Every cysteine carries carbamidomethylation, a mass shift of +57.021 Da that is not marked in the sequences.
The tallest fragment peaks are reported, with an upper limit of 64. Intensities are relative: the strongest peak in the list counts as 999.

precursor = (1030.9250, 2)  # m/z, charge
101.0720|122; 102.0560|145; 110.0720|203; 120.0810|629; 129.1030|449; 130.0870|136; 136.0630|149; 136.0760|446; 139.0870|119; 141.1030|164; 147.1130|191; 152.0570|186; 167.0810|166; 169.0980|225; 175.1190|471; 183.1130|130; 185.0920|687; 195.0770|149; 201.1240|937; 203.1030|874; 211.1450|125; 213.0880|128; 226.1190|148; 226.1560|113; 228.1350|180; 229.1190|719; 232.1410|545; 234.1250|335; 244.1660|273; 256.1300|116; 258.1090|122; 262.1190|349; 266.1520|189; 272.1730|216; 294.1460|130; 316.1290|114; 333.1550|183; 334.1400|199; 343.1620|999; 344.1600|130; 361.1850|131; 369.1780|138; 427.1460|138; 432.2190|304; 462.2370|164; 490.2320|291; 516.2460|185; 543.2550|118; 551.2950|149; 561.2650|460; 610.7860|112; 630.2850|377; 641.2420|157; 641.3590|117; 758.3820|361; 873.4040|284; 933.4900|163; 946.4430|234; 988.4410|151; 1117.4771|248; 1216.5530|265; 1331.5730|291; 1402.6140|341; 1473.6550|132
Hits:
#1 DLNFAADVEDDKS(ph)EAEGR (very high, 99%)
Formula: C81H126N23O38P
Calculated monoisotopic mass: 2059.8372 Da
Share of listed intensity explained: 56%
Protein: Nucleoporin NUP37 (NCU09056, Q7S1U3)
Position in protein: 717-734
Precursor neutral mass: 2059.835 Da
Order taken from the database: D1-L2, A6-E14
Fragment assignments: Imm-E (102.0560) | Imm-F (120.0810) | y1 (175.1190) | a2 (201.1240) | int LN (228.1350) | b2 (229.1190) | y2 (232.1410) | int NF-CO (234.1250) | int AAD (258.1090) | int NF (262.1190) | int NFA (333.1550) | b3 (343.1620) | y3-NH3 (344.1600) | y3 (361.1850) | y4 (432.2190) | a4 (462.2370) | b4 (490.2320) | b5-H2O (543.2550) | b5 (561.2650) | y6-H3PO4 (630.2850) | y7-H3PO4 (758.3820) | y8-H3PO4 (873.4040) | y9-H3PO4 (988.4410) | y10-H3PO4 (1117.4771) | y11-H3PO4 (1216.5530) | y12-H3PO4 (1331.5730) | b13-H3PO4 (1402.6140) | y14-H3PO4 (1473.6550)

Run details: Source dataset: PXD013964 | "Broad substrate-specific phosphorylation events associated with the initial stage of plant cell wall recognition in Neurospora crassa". Taxon: Neurospora crassa. The digest was prepared with trypsin. Spectra from Q Exactive.